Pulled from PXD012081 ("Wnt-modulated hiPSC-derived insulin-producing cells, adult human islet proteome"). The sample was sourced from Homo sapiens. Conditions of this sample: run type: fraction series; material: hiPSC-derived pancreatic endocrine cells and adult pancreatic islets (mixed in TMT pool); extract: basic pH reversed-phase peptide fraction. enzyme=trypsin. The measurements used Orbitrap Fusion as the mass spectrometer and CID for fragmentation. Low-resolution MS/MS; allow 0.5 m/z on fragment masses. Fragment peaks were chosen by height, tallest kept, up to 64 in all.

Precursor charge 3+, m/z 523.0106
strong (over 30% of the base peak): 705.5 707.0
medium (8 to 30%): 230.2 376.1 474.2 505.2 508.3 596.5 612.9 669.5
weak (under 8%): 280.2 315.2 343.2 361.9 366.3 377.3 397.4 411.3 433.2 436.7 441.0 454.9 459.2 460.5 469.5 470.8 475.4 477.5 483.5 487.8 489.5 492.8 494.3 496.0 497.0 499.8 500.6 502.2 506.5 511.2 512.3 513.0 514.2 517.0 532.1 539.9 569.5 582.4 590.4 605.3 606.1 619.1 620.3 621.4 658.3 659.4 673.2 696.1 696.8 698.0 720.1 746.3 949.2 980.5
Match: (+229.16)-K(+229.16)YASGLLK(+229.16)
Assignment confidence: fairly confident, 90%
Modifications: a TMT 6/10/11-plex tag on the N-terminus, a TMT 6/10/11-plex tag on K1 and a TMT 6/10/11-plex tag on K8 | Elemental formula: C65[13C]12H130N13[15N]3O17 | Calculated mass: 1566.0113 Da | Precursor mass error: -0.9 ppm | Bond coverage: 5 of 7 | Source protein: Segment polarity protein dishevelled homolog DVL-2 (DVL2, O14641) | Location: 477-484 | Precursor neutral mass: 1566.010 Da | Order not shown by the fragments: K1-A3
Annotation: y1 = 376.1; y1 iso1 = 377.3; b3++ = 411.3; b4++ = 454.9; b5-H2O++ = 474.2; b5++ = 483.5; y2 = 489.5; b6++ = 539.9; b7++ = 596.5; y4 = 659.4